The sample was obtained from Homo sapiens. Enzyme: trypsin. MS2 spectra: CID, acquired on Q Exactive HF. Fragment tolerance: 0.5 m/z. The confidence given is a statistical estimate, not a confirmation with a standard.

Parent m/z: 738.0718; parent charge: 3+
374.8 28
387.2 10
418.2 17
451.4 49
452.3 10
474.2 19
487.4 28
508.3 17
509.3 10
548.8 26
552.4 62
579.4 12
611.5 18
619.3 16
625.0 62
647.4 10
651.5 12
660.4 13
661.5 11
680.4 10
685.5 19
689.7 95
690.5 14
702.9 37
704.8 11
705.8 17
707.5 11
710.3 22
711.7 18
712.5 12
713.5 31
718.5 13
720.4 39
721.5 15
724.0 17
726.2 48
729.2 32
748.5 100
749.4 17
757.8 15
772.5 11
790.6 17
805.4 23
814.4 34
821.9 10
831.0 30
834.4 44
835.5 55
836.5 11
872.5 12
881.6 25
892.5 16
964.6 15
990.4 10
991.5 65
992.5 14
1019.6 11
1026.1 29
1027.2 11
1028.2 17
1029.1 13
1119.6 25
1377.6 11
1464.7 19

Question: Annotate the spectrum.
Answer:
ion	m/z
y1 +K[TMTpro]	451.4
y2 +T	552.4
y3 +V	651.5
y4 +P	748.5
y4^2	374.8
y5 +S	835.5
y5^2	418.2
y6 +E	964.6
y8^2 +QE	611.5
b4	619.3
b6 +DA	805.4
b7 +S	892.5
b8 +V	991.5
b9 +Q	1119.6
b10^2 +E	625.0
b11 +E	1377.6
b11^2	689.7
b12 +S	1464.7
b14^2 +PV	831.0
b15^2 +T	881.6
b8-H2O^2	487.4
b11-H2O^2	680.4
b12-H2O^2	724.0
b13-H2O^2	772.5
b14-H2O^2	821.9
b15-H2O^2	872.5
y1+i	452.3
y4+i	749.4
y5+i	836.5
b8+i	992.5

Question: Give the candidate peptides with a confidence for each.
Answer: [TMTpro]-GSAVDASVQEESPVTK[TMTpro]
ID confidence: 99%

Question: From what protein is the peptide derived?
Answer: Pericentrin (PCNT, O95613), residues 43 to 58.

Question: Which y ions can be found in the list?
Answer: y1, y2, y3, y4, y5, y6 and y8.

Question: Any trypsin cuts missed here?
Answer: It has none.